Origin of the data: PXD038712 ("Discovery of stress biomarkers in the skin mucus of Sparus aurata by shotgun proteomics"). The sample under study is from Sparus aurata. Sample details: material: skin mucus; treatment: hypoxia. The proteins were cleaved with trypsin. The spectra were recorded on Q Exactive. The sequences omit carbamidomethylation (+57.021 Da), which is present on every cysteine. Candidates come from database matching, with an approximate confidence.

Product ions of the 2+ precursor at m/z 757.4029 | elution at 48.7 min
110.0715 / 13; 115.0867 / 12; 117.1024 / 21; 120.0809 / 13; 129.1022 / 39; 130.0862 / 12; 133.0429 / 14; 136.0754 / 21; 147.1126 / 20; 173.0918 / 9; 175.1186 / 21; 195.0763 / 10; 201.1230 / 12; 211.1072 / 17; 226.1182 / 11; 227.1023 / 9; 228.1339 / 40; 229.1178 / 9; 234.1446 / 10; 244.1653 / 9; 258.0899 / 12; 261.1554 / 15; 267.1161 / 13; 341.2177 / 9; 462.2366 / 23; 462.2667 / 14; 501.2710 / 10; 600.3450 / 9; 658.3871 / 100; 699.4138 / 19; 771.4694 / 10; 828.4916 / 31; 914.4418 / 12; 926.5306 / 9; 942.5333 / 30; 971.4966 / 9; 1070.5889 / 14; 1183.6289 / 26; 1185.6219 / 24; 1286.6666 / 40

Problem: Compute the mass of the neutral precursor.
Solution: Mass (neutral) 1512.791 Da, computed as (m/z − 1.00728) × 2.

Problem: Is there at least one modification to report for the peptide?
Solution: No.

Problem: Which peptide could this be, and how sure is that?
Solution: VQTDQNGLPVSTVR (very strong)

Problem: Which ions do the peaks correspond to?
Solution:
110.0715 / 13 [unassigned]; 115.0867 / 12 [unassigned]; 117.1024 / 21 [unassigned]; 120.0809 / 13 [unassigned]; 129.1022 / 39 [unassigned]; 130.0862 / 12 [unassigned]; 133.0429 / 14 [unassigned]; 136.0754 / 21 [unassigned]; 147.1126 / 20 [unassigned]; 173.0918 / 9 [unassigned]; 175.1186 / 21 [y1]; 195.0763 / 10 [unassigned]; 201.1230 / 12 [int. TV]; 211.1072 / 17 [b2-NH3]; 226.1182 / 11 [unassigned]; 227.1023 / 9 [unassigned]; 228.1339 / 40 [b2]; 229.1178 / 9 [unassigned]; 234.1446 / 10 [unassigned]; 244.1653 / 9 [unassigned]; 258.0899 / 12 [unassigned]; 261.1554 / 15 [unassigned]; 267.1161 / 13 [unassigned]; 341.2177 / 9 [unassigned]; 462.2366 / 23 [unassigned]; 462.2667 / 14 [y4]; 501.2710 / 10 [unassigned]; 600.3450 / 9 [unassigned]; 658.3871 / 100 [y6]; 699.4138 / 19 [unassigned]; 771.4694 / 10 [y7]; 828.4916 / 31 [y8]; 914.4418 / 12 [unassigned]; 926.5306 / 9 [unassigned]; 942.5333 / 30 [y9]; 971.4966 / 9 [unassigned]; 1070.5889 / 14 [y10]; 1183.6289 / 26 [unassigned]; 1185.6219 / 24 [y11]; 1286.6666 / 40 [y12]

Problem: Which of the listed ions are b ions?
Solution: b2.

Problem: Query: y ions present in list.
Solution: y1, y4, y6, y7, y8, y9, y10, y11 and y12.

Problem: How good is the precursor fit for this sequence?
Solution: The deviation from the calculated m/z of 757.4021 is +1.1 ppm.

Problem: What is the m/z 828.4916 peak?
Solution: Assignment for m/z 828.4916: y8, i.e. the last 8 residues (GLPVSTVR), charge 1+.